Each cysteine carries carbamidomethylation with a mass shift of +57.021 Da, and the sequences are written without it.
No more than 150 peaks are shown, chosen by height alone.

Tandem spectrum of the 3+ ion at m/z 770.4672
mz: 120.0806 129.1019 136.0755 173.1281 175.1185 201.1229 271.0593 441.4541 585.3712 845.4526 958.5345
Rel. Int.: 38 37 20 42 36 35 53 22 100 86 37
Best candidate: ISGLLVSVLVGLSILMEPILSR
Certainty: tentative
Lower-ranked matches: none
Measured neutral mass: 2308.380 Da
Peak identities: 585.3712 -> y5; 845.4526 -> y7; 173.1281 -> a2; 958.5345 -> y8; 175.1185 -> y1; 201.1229 -> b2

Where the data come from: Origin (species): Rattus norvegicus. Experimental condition: method: nanoLC-MS/MS, data-dependent acquisition, label-free. The proteins were cleaved with trypsin.